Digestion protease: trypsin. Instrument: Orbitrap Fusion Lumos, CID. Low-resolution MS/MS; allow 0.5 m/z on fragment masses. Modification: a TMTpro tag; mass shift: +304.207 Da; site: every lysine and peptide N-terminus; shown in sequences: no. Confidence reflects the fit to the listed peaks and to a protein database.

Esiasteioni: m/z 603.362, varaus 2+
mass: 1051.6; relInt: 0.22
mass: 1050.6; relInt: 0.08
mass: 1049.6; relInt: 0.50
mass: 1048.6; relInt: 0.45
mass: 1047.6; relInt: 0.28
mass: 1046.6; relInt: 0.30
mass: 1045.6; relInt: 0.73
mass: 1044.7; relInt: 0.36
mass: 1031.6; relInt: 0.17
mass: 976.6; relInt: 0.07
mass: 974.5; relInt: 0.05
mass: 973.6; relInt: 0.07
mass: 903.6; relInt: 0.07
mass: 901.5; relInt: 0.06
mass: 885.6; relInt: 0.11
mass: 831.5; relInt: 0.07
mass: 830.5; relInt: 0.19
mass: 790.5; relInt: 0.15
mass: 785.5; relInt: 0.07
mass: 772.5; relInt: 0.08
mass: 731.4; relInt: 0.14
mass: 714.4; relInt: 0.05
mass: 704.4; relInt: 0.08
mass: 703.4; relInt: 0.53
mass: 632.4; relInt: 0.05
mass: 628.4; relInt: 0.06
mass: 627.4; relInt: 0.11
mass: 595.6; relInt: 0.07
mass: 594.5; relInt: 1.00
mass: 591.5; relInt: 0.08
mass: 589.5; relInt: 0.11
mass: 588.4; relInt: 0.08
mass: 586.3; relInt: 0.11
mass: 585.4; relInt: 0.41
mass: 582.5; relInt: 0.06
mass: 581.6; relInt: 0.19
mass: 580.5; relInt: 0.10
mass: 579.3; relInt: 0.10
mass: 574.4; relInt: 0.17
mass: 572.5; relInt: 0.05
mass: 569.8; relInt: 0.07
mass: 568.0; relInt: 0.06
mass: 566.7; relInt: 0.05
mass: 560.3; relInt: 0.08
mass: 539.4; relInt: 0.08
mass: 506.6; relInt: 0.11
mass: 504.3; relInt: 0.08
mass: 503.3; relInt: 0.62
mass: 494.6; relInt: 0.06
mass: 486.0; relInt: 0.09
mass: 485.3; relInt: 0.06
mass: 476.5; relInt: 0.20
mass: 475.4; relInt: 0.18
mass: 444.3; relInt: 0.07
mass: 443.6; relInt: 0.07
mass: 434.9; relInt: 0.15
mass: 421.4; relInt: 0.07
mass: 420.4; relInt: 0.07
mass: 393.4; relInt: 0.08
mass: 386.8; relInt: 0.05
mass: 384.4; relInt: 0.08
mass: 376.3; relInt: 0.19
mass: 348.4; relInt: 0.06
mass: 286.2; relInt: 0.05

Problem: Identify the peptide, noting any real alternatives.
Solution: AVVESIQR [high, 99%]

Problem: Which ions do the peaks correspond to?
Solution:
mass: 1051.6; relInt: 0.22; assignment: ?
mass: 1050.6; relInt: 0.08; assignment: ?
mass: 1049.6; relInt: 0.50; assignment: ?
mass: 1048.6; relInt: 0.45; assignment: ?
mass: 1047.6; relInt: 0.28; assignment: ?
mass: 1046.6; relInt: 0.30; assignment: ?
mass: 1045.6; relInt: 0.73; assignment: ?
mass: 1044.7; relInt: 0.36; assignment: ?
mass: 1031.6; relInt: 0.17; assignment: b7
mass: 976.6; relInt: 0.07; assignment: ?
mass: 974.5; relInt: 0.05; assignment: ?
mass: 973.6; relInt: 0.07; assignment: ?
mass: 903.6; relInt: 0.07; assignment: b6
mass: 901.5; relInt: 0.06; assignment: ?
mass: 885.6; relInt: 0.11; assignment: b6-H2O
mass: 831.5; relInt: 0.07; assignment: y7+i
mass: 830.5; relInt: 0.19; assignment: y7
mass: 790.5; relInt: 0.15; assignment: b5
mass: 785.5; relInt: 0.07; assignment: ?
mass: 772.5; relInt: 0.08; assignment: b5-H2O
mass: 731.4; relInt: 0.14; assignment: y6
mass: 714.4; relInt: 0.05; assignment: y6-NH3
mass: 704.4; relInt: 0.08; assignment: b4+i
mass: 703.4; relInt: 0.53; assignment: b4
mass: 632.4; relInt: 0.05; assignment: y5
mass: 628.4; relInt: 0.06; assignment: ?
mass: 627.4; relInt: 0.11; assignment: ?
mass: 595.6; relInt: 0.07; assignment: ?
mass: 594.5; relInt: 1.00; assignment: prec-H2O(2+)
mass: 591.5; relInt: 0.08; assignment: ?
mass: 589.5; relInt: 0.11; assignment: ?
mass: 588.4; relInt: 0.08; assignment: ?
mass: 586.3; relInt: 0.11; assignment: ?
mass: 585.4; relInt: 0.41; assignment: ?
mass: 582.5; relInt: 0.06; assignment: ?
mass: 581.6; relInt: 0.19; assignment: ?
mass: 580.5; relInt: 0.10; assignment: ?
mass: 579.3; relInt: 0.10; assignment: ?
mass: 574.4; relInt: 0.17; assignment: b3
mass: 572.5; relInt: 0.05; assignment: ?
mass: 569.8; relInt: 0.07; assignment: ?
mass: 568.0; relInt: 0.06; assignment: ?
mass: 566.7; relInt: 0.05; assignment: ?
mass: 560.3; relInt: 0.08; assignment: ?
mass: 539.4; relInt: 0.08; assignment: ?
mass: 506.6; relInt: 0.11; assignment: ?
mass: 504.3; relInt: 0.08; assignment: y4+i
mass: 503.3; relInt: 0.62; assignment: y4
mass: 494.6; relInt: 0.06; assignment: ?
mass: 486.0; relInt: 0.09; assignment: ?
mass: 485.3; relInt: 0.06; assignment: y4-H2O
mass: 476.5; relInt: 0.20; assignment: ?
mass: 475.4; relInt: 0.18; assignment: b2
mass: 444.3; relInt: 0.07; assignment: ?
mass: 443.6; relInt: 0.07; assignment: ?
mass: 434.9; relInt: 0.15; assignment: ?
mass: 421.4; relInt: 0.07; assignment: ?
mass: 420.4; relInt: 0.07; assignment: ?
mass: 393.4; relInt: 0.08; assignment: ?
mass: 386.8; relInt: 0.05; assignment: ?
mass: 384.4; relInt: 0.08; assignment: ?
mass: 376.3; relInt: 0.19; assignment: b1
mass: 348.4; relInt: 0.06; assignment: a1
mass: 286.2; relInt: 0.05; assignment: y2-NH3

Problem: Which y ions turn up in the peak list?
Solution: y4, y5, y6 and y7.